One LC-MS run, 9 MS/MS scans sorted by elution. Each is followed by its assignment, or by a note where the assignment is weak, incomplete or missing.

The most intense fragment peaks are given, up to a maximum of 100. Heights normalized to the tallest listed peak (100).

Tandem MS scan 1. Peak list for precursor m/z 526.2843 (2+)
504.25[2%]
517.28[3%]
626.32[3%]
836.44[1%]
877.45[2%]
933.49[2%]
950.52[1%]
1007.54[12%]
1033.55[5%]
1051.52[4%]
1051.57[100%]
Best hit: TPARPQPER
How sure: fairly confident
Alternatives: none
Calculated monoisotopic mass: 1050.5570 Da
Error: -2.8 ppm
Backbone bonds with an ion: 3 of 8
Species: Mus musculus
Residues whose order the peaks leave open: P2-R4, P5-E8
Annotation: y5 = 626.32, y8 +PAR = 950.52, b8 = 877.45, y7-NH3 = 836.44, y8-NH3 = 933.49, prec-H2O^2+ = 517.28, prec = 1051.57

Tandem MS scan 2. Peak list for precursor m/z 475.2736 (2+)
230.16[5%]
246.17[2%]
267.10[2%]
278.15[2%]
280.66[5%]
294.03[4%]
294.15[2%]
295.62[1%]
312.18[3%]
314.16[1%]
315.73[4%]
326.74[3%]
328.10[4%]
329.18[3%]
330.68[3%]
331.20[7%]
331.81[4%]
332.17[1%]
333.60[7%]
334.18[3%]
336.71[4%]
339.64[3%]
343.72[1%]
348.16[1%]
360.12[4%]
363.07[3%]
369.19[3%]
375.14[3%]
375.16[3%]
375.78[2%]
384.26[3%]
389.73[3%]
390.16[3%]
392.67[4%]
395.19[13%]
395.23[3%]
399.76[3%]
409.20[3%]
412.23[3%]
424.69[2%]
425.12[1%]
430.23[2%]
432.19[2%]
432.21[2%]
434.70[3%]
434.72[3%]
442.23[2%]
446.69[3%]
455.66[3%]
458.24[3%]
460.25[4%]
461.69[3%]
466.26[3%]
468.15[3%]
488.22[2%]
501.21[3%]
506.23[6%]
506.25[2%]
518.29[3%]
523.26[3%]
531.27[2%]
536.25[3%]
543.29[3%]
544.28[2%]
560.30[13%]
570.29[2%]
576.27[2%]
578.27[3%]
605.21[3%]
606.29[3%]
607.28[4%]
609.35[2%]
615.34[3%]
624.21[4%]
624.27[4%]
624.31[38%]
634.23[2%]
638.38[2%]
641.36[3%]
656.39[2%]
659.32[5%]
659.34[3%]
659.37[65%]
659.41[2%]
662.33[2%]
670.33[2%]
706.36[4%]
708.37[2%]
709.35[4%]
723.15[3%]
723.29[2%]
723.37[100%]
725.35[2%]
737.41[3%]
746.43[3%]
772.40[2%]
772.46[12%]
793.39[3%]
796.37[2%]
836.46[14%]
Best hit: no confident match

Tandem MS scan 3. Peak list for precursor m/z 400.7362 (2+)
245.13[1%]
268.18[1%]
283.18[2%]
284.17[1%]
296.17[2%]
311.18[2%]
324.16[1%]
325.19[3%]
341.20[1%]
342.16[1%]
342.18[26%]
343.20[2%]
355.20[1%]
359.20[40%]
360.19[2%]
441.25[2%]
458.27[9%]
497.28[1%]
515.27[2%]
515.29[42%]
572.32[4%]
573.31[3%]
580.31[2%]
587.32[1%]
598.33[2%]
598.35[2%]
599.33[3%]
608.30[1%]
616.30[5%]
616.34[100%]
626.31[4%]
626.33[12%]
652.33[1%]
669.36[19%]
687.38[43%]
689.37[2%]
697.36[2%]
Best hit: LQTVSPR
How sure: doubtful
Alternatives: LTQVSPR (doubtful)
Annotation under the best match: y3 +SPR = 359.20, y4 +V = 458.27, y6 +QT = 687.38, b3 +LQT = 343.20, y3-H2O = 341.20, y3-NH3 = 342.18, y4-NH3 = 441.25, y6-H2O = 669.36, b3-H2O = 325.19

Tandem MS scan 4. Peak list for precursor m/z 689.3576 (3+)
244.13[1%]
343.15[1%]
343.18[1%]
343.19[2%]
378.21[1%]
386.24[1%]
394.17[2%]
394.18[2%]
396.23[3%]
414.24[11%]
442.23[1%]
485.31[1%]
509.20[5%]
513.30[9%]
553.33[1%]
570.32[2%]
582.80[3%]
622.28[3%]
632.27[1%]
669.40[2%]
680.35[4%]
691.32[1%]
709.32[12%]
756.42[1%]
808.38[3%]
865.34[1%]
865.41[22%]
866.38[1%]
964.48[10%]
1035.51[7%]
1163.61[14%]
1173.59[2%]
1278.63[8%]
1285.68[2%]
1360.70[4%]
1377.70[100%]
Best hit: no reliable match

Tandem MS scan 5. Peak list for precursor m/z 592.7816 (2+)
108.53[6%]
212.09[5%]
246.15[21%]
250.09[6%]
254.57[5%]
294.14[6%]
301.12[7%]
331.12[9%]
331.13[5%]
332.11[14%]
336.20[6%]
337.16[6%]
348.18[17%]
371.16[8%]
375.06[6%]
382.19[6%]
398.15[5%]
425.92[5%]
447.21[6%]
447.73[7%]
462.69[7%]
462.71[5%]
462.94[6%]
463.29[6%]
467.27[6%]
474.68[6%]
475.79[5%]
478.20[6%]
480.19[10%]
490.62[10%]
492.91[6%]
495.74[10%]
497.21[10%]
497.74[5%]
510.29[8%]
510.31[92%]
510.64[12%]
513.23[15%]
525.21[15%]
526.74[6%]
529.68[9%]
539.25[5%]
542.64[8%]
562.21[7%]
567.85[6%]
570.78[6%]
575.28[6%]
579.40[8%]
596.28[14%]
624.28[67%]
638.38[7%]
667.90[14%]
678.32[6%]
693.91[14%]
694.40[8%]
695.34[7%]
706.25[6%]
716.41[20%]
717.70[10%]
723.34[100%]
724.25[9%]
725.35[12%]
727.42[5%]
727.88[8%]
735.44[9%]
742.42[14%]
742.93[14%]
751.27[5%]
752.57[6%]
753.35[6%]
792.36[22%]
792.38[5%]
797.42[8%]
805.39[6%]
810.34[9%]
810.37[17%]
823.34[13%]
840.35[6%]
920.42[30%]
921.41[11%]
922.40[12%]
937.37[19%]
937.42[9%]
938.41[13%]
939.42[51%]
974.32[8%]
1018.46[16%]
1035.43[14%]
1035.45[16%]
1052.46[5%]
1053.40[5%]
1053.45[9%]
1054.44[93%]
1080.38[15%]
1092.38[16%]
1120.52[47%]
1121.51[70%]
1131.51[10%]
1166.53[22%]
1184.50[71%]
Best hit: unknown

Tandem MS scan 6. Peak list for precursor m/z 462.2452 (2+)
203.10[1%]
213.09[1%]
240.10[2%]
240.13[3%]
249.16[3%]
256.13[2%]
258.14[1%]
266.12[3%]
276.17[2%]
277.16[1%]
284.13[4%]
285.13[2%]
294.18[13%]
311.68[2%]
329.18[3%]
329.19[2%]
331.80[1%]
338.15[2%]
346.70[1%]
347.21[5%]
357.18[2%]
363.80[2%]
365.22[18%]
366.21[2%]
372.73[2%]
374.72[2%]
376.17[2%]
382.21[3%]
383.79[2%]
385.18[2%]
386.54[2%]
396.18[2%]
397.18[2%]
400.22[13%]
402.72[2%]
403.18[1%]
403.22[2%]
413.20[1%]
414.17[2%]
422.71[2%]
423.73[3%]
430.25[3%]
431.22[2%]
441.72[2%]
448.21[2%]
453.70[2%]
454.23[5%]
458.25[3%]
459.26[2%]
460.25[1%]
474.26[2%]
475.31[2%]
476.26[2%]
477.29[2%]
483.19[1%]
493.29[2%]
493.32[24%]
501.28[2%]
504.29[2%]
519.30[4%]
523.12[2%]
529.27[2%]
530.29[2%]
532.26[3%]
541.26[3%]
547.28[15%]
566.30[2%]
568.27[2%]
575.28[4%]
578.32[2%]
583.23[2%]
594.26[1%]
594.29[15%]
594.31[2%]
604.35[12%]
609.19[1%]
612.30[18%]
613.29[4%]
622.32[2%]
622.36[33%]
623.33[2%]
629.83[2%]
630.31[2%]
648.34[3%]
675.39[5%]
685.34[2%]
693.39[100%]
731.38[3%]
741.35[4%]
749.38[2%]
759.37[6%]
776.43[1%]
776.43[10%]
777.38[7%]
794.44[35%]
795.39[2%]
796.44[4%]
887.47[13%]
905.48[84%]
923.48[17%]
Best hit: none found

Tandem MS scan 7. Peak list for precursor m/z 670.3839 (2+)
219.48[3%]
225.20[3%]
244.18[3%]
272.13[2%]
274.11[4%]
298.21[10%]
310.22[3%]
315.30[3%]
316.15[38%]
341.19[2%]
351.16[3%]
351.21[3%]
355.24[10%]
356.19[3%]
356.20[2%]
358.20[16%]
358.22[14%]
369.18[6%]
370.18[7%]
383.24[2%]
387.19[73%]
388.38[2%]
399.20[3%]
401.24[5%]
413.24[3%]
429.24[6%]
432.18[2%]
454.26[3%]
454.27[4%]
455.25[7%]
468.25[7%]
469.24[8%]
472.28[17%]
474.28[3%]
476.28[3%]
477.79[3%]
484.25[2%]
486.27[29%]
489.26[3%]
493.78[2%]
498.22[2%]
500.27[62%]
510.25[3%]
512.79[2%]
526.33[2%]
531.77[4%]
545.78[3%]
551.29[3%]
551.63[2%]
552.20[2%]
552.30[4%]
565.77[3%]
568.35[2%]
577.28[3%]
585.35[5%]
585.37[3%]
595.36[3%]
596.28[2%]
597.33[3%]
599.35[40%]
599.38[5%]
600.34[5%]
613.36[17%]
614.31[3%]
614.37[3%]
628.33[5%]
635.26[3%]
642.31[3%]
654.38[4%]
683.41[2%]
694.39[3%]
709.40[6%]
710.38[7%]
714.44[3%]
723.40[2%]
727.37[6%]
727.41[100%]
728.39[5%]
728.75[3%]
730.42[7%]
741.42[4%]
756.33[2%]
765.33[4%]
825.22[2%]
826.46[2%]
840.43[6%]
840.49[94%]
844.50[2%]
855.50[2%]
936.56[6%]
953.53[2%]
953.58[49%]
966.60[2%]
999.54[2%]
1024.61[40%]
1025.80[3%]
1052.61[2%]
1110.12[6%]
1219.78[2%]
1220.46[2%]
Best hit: GTLDLLPKEPTR
How sure: fairly confident
Alternatives: none
Calculated monoisotopic mass: 1338.7507 Da
Error: +1.9 ppm
Backbone bonds with an ion: 3 of 11
Species: Mus musculus
Residues whose order the peaks leave open: G1-D4, P7-R12
Annotation: y6 = 727.41, y7 +L = 840.49, y8 +L = 953.58, b4 = 387.19, b5 +L = 500.27, b6 +L = 613.36, y3-NH3 = 356.19, y4-H2O = 484.25, y6-H2O = 709.40, y6-NH3 = 710.38, y8-NH3 = 936.56, b4-H2O = 369.18, a5 = 472.28

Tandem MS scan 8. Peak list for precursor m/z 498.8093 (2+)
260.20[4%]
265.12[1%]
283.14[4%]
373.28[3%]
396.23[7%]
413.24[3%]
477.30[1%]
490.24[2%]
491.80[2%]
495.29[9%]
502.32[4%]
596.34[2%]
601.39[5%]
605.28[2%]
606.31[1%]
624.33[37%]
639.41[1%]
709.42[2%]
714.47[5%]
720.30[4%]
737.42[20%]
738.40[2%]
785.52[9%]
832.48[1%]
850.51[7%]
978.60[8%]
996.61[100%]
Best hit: none found

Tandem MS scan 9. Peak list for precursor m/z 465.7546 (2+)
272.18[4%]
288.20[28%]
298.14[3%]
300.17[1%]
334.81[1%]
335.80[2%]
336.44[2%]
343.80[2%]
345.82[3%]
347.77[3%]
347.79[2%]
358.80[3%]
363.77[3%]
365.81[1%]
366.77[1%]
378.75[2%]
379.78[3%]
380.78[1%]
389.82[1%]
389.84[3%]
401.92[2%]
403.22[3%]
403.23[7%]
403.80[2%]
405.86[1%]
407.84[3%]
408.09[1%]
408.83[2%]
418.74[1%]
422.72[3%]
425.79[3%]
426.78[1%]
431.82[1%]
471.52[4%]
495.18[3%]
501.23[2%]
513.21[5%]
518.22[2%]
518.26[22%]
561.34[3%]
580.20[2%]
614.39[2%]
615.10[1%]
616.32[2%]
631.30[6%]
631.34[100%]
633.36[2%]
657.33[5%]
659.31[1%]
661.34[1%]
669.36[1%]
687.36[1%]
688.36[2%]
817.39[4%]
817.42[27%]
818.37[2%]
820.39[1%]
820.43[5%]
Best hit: LWEDIVR
How sure: tentative
Alternatives: none
Annotation: y5 = 631.34, y6 +W = 817.42, b2 +LW = 300.17, b5 +EDI = 657.33, a2 = 272.18

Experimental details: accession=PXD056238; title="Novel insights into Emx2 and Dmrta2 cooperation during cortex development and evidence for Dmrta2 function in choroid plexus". The analysed material came from Mus musculus. The protease here was trypsin. The data come from timsTOF Pro.